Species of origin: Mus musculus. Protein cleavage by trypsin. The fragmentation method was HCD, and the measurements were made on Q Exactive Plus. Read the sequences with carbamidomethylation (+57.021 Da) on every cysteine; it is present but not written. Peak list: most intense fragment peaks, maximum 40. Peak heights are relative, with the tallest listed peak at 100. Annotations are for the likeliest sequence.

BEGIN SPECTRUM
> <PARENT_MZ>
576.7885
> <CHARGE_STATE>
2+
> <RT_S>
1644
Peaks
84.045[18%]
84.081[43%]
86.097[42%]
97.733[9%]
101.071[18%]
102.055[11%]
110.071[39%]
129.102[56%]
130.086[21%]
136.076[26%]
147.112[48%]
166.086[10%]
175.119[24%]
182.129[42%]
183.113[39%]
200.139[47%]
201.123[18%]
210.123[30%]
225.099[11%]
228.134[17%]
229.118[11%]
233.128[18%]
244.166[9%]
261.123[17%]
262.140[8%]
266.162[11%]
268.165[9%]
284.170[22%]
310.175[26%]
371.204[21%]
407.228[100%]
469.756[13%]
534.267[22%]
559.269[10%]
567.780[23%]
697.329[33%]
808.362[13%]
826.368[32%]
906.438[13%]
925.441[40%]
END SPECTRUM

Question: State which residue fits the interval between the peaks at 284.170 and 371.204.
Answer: Taking the difference yields 87.034, in agreement with serine (S), residue mass 87.032.

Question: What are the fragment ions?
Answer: y1 +K 147.112 | y2 +H 284.170 | y3 +S 371.204 | y4 +Y 534.267 | y5 +Y 697.329 | y6 +E 826.368 | y7 +V 925.441 | b2 +QV 228.134 | y1-H2O 129.102 | y1-NH3 130.086 | y2-H2O 266.162 | y6-H2O 808.362 | b2-H2O 210.123 | b3-NH3 310.175 | a1 101.071 | a2 200.139 | precursor-H2O 2+ 567.780 | int. VE-CO 201.123 | int. SH 225.099 | int. VE 229.118 | E-H2O immonium 84.045 | K-NH3 immonium 84.081 | E immonium 102.055 | H immonium 110.071 | Y immonium 136.076

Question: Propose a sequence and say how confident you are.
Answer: QVVEYYSHK [0.99]

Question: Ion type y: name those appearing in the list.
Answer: y1, y2, y3, y4, y5, y6 and y7.